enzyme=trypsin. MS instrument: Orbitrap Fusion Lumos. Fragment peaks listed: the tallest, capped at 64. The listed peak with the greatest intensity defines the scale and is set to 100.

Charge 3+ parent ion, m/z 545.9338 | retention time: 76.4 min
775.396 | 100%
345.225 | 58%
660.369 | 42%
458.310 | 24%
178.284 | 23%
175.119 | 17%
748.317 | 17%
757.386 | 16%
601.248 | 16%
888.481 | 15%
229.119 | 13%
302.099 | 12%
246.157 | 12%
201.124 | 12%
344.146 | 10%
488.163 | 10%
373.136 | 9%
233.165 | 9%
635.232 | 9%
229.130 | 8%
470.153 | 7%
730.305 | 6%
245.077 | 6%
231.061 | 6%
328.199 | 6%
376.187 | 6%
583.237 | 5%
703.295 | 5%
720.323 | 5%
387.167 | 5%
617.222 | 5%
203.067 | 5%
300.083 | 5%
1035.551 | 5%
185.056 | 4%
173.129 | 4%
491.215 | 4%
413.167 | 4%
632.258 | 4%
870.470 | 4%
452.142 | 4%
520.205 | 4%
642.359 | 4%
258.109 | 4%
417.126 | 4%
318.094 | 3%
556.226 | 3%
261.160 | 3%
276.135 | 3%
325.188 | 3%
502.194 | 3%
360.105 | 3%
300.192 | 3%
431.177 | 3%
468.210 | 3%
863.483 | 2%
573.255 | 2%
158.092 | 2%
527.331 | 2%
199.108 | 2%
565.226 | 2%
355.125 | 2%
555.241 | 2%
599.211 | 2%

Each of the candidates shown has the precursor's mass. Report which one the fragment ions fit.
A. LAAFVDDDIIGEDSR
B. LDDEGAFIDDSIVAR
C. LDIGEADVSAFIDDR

LDDEGAFIDDSIVAR, listed as B. Per candidate, the matched b and y ions number 1 for A, 12 for B and 2 for C.

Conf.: very strong, 99%
Peak identities: 158.09: y1-17 | 175.12: y1 | 185.06: internal DS-18 | 201.12: a2 | 203.07: internal DS | 229.12: b2 | 229.13: y2-17 | 231.06: internal DD | 233.17: internal FI-28 | 245.08: internal DE | 246.16: y2 | 258.11: internal EGA | 261.16: internal FI | 276.14: internal GAF | 300.08: internal DDS-18 | 300.19: internal SIV | 302.10: internal DEG | 318.09: internal DDS | 328.20: y3-17 | 344.15: b3 | 345.23: y3 | 360.11: internal DDE | 373.14: internal DEGA | 376.19: internal FID | 417.13: internal DDEG | 431.18: internal IDDS | 458.31: y4 | 491.22: internal FIDD | 527.33: y5-18 | 573.26: a6 | 583.24: b6-18 | 601.25: b6 | 642.36: y6-18 | 660.37: y6 | 720.32: a7 | 730.31: b7-18 | 748.32: b7 | 757.39: y7-18 | 775.40: y7 | 870.47: y8-18 | 888.48: y8 | 1035.55: y9